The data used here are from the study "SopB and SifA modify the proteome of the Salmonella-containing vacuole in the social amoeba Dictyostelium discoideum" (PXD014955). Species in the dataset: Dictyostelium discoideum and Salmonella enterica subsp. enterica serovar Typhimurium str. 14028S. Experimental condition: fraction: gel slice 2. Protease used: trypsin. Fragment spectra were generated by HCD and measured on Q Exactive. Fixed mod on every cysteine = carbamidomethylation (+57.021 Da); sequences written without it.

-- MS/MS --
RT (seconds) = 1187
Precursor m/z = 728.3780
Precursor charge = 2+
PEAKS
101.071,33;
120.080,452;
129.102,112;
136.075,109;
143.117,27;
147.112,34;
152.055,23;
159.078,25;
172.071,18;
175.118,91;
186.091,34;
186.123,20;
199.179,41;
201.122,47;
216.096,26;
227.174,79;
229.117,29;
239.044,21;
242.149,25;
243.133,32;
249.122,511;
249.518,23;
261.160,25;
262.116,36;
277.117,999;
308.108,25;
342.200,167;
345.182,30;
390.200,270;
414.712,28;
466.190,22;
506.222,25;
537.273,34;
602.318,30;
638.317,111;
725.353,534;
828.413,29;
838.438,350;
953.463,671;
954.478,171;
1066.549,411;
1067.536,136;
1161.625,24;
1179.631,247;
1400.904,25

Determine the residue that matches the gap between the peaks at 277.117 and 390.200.
The observed gap, 113.083, agrees with the residue mass of leucine or isoleucine (L/I), 113.084.

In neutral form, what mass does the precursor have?
With 1.00728 as the proton mass, (m/z − 1.00728) × 2 = 1454.741 Da.

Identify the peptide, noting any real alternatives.
* FELLDISTNTFR (99%)

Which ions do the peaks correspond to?
120.08 [imm(F)]; 175.12 [y1]; 199.18 [LL-CO internal]; 201.12 [IS internal]; 216.10 [TN internal]; 227.17 [LL internal]; 229.12 [LD internal]; 243.13 [EL internal]; 249.12 [a2]; 277.12 [b2]; 342.20 [LLD internal]; 390.20 [b3]; 537.27 [y4]; 638.32 [y5]; 725.35 [y6]; 838.44 [y7]; 953.46 [y8]; 1066.55 [y9]; 1161.63 [y10-H2O]; 1179.63 [y10]